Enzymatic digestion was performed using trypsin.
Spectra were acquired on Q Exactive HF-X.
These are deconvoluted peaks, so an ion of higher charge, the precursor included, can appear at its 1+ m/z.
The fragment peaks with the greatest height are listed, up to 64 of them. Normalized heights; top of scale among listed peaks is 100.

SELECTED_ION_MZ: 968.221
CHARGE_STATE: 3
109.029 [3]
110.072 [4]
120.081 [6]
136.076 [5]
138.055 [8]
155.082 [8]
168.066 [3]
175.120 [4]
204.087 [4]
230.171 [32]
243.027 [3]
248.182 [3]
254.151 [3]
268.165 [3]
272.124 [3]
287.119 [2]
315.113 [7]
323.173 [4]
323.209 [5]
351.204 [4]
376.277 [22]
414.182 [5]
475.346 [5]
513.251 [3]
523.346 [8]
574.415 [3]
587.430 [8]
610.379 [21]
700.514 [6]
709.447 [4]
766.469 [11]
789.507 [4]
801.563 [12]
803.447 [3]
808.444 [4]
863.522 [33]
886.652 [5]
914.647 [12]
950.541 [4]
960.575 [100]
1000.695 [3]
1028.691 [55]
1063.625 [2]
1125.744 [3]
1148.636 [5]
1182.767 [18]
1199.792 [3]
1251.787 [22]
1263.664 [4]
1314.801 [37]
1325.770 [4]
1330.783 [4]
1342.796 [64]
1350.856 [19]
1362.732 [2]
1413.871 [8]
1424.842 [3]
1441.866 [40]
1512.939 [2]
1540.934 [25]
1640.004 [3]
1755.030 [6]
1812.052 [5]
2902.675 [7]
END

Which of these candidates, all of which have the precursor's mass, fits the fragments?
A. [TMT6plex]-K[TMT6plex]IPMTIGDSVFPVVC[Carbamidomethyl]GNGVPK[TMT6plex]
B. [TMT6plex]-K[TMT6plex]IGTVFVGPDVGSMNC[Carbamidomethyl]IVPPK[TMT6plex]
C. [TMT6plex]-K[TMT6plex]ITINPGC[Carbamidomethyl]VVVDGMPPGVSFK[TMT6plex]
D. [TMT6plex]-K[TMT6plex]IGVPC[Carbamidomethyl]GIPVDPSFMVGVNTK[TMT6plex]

The answer is C. b and y ions that find a matching peak: 4 for A, 3 for B, 23 for C and 3 for D.

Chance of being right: 99%
Interpreted peaks: 960.58 [y7], 1342.80 [b8], 1028.69 [b5], 1441.87 [b9], 1314.80 [a8], 863.52 [y6], 230.17 [whole tag], 1540.93 [b10], 376.28 [y1], 610.38 [y3], 1182.77 [b7], 914.65 [b4], 801.56 [b3], 766.47 [y5], 523.35 [y2], 1413.87 [a9], 155.08 [int. PG], 587.43 [b1], 2902.68 [parent], 315.11 [int. PGC[Carbamidomethyl]], 1755.03 [b12], 120.08 [immonium F], 700.51 [b2], 414.18 [int. PGC[Carbamidomethyl]V], 886.65 [a4], 1148.64 [y9], 1812.05 [b13], 351.20 [int. PPGV], 1263.66 [y10], 709.45 [y4], 1325.77 [b8-NH3], 254.15 [int. PGV], 1424.84 [b9-NH3], 1640.00 [b11], 513.25 [int. PGC[Carbamidomethyl]VV], 272.12 [int. VDG], 1000.70 [a5], 1125.74 [b6], 1512.94 [a10], 1362.73 [y11]